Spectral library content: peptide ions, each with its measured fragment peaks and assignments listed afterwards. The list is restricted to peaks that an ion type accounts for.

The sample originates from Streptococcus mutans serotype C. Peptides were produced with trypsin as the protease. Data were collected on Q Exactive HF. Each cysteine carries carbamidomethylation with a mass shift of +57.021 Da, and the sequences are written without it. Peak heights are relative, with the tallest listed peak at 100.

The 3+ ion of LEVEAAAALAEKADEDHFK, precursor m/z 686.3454
157.133 5 "AL-CO internal"
173.092 5 "EA-CO internal"
185.128 5 "AL internal"
201.087 5 "EA internal"
201.123 21 "EV-CO internal"
214.118 8 "AAA internal"
215.139 92 "a2"
229.119 23 "EV internal"
243.134 100 "b2"
285.157 5 "AAAA internal"
294.181 16 "y2"
300.154 15 "VEA internal"
342.201 7 "b3"
343.160 5 "EAAA internal"
431.236 15 "y3"
675.314 16 "y5"
758.369 9 "y14^2+"
790.333 7 "y6"
793.893 28 "y15^2+"
858.410 21 "y16^2+"
861.377 26 "y7"
907.940 21 "y17^2+"
972.437 7 "y8-NH3"
989.461 16 "y8"
1118.505 28 "y9"
1189.547 46 "y10"
1302.623 23 "y11"
1373.660 17 "y12"
1444.704 8 "y13"
Estimated probability: 0.99